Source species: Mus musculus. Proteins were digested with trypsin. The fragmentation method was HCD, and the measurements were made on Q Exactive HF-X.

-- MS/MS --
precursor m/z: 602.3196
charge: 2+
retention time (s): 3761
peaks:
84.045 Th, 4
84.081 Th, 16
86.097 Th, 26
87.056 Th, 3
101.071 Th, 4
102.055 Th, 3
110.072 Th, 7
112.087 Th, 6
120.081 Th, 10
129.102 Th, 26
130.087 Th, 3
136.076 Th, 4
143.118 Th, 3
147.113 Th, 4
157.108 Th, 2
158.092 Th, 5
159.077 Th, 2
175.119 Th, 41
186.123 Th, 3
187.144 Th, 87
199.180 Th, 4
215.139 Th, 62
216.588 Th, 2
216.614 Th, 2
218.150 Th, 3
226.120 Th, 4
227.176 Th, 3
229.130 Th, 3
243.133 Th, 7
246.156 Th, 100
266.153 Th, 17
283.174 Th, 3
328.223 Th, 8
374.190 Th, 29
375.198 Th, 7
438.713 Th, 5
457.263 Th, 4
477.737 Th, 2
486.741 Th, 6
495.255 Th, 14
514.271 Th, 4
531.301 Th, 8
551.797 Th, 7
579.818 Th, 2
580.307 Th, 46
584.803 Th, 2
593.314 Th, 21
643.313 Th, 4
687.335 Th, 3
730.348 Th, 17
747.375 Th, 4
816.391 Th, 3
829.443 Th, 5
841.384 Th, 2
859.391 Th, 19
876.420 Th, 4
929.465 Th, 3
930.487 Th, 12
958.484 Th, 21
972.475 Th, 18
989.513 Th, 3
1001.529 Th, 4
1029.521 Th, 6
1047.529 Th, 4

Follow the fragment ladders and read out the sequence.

Precursor m/z = 602.3196, charge = 2+, neutral mass = 1202.625 Da.

The y-ion series, read from the C-terminus, with a start of 19.018 (water plus a proton):
y1 175.119: +156.101 = R
y2 246.156: +71.037 = A
y3 375.198: +129.042 = E
y4 531.301: +156.103 = R
y6 747.375: +216.074 = possibly C + L/I, or D + T, or E + S (order not shown)
y7 876.420: +129.045 = E
From the end of the y ladder to the whole peptide (MH+): 327.21 = a gap, left open

b-ion series, N-terminus onward, starting at 1.007 (a proton):
b2 215.139: +214.132 = possibly L/I + T (order not shown)
b3 328.223: +113.084 = L/I
b4 457.263: +129.040 = E
b ion 829.443: +372.180 = a gap, left open
b ion 958.484: +129.041 = E
b ion 1029.521: +71.037 = A
MH+ less water exceeds the last b ion by 156.10, corresponding to R

Result: (214.132 Da)LE(216.074 Da)REAR, incomplete where a mass is shown. Leu and Ile weigh the same, so both are written L.

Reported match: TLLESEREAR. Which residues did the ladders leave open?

TL weighs 214.132, for the gap of 214.132.
SE weighs 216.075, for the gap of 216.074.
Whole peptide: calculated 1202.626 Da, measured 1202.625.

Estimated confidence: near certain, 99%
Labelled peaks:
* 175.119 = y1
* 246.156 = y2
* 375.198 = y3
* 531.301 = y4
* 747.375 = y6
* 374.190 = y6++
* 876.420 = y7
* 438.713 = y7++
* 495.255 = y8++
* 551.797 = y9++
* 215.139 = b2
* 328.223 = b3
* 457.263 = b4
* 829.443 = b7
* 958.484 = b8
* 1029.521 = b9
* 157.108 = y1-H2O
* 158.092 = y1-NH3
* 229.130 = y2-NH3
* 514.271 = y4-NH3
* 643.313 = y5-NH3
* 730.348 = y6-NH3
* 859.391 = y7-NH3
* 972.475 = y8-NH3
* 486.741 = y8-NH3++
* 187.144 = a2
* 930.487 = a8
* 1001.529 = a9
* 593.314 = prec-H2O++
* 199.180 = int. LL-CO
* 227.176 = int. LL
* 243.133 = int. LE
* 84.045 = immonium E-H2O
* 86.097 = immonium L/I
* 102.055 = immonium E
* 112.087 = immonium R-NH3